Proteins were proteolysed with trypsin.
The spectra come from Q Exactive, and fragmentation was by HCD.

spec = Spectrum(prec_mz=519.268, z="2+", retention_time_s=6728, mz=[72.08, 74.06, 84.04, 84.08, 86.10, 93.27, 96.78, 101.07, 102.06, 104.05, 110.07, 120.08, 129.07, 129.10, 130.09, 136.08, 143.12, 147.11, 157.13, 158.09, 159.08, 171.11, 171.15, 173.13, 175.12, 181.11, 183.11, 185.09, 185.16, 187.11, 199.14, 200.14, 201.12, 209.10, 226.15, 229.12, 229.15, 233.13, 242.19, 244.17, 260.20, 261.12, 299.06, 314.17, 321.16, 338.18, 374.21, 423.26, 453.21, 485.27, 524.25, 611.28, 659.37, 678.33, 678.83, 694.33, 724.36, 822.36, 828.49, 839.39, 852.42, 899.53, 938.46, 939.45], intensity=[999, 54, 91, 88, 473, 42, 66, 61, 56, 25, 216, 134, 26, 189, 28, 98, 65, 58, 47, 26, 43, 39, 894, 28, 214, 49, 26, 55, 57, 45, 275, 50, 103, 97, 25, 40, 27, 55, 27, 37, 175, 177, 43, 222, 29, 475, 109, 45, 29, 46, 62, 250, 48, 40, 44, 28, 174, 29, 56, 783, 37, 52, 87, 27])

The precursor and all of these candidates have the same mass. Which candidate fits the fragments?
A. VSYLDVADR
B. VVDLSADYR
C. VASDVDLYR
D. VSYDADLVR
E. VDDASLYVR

It's B: VVDLSADYR. The b and y ion matches total 3 for A, 10 for B, 4 for C, 3 for D and 2 for E.

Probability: 0.99
Identified fragments: 72.08 imm. V, 86.10 imm. L/I, 136.08 imm. Y, 158.09 y1-NH3, 159.08 internal SA, 171.15 a2, 173.13 internal LS-CO, 175.12 y1, 183.11 internal LS-H2O, 199.14 b2, 201.12 internal LS, 229.12 internal DL, 314.17 b3, 321.16 y2-NH3, 338.18 y2, 453.21 y3, 524.25 y4, 611.28 y5, 724.36 y6, 822.36 y7-NH3, 839.39 y7, 938.46 y8